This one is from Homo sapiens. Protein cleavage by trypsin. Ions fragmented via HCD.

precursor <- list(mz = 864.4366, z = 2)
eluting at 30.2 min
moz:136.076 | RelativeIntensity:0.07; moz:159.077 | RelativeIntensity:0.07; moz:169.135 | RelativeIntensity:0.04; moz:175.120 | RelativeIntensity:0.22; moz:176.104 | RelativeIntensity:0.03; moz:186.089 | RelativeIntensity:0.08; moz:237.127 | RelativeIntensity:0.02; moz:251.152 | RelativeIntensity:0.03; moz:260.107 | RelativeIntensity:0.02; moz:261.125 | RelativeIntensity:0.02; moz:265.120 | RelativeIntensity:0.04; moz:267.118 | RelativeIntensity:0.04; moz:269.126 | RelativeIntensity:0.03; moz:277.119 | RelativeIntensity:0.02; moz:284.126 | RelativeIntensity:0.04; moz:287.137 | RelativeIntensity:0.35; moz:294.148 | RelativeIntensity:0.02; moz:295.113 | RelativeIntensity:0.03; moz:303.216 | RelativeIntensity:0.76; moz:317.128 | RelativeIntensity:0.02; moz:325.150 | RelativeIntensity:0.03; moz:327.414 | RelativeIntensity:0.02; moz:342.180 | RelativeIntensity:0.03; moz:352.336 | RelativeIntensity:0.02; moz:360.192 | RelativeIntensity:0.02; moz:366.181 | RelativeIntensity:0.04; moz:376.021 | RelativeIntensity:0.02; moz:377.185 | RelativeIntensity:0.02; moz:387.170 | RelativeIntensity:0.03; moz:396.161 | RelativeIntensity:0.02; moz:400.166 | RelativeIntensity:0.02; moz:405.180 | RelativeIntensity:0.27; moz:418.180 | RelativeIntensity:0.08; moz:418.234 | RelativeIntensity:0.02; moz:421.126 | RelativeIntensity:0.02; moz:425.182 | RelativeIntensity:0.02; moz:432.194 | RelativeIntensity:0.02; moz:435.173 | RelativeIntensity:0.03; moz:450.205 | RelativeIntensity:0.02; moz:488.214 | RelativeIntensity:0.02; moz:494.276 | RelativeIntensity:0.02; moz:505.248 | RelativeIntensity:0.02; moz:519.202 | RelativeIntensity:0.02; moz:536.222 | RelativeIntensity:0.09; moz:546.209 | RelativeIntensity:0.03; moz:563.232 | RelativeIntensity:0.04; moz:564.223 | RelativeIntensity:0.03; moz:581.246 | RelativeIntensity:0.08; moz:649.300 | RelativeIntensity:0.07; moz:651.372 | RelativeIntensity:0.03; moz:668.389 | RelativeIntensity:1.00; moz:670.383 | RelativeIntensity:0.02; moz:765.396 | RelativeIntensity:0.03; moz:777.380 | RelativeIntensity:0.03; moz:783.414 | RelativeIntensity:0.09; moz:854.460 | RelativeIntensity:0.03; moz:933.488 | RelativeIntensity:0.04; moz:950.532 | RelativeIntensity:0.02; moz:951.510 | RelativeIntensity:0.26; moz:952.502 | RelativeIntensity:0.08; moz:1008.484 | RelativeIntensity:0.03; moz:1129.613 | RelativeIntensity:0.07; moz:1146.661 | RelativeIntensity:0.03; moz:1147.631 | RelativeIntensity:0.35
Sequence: TGQMYPVPAN(+0.98)HLDKR, 0.99
Modifications: deamidation on N10
Calculated mass: 1726.8461 Da
Bond coverage: 10 of 14
From protein: DNA replication ATP-dependent helicase/nuclease DNA2 (DNA2, P51530)
Marked peaks: imm(Y) at 136.076 | b2+ at 159.077 | y1+ at 175.120 | int. GQ at 186.089 | int. HL at 251.152 | int. QM at 260.107 | int. YP at 261.125 | int. MY-CO at 267.118 | b3-H2O+ at 269.126 | int. PAN(+0.98) at 284.126 | b3+ at 287.137 | int. MY at 295.113 | y2+ at 303.216 | int. GQM at 317.128 | int. YPV at 360.192 | int. N(+0.98)HL at 366.181 | b4-H2O+ at 400.166 | b4+ at 418.180 | int. HLDK at 494.276 | b5-H2O+ at 563.232 | b5-NH3+ at 564.223 | b5+ at 581.246 | int. PAN(+0.98)HLD at 649.300 | y5-NH3+ at 651.372 | y5+ at 668.389 | y6-H2O+ at 765.396 | b14++ at 777.380 | y6+ at 783.414 | y7+ at 854.460 | y8-H2O+ at 933.488 | y8+ at 951.510 | y10-H2O+ at 1129.613 | y10+ at 1147.631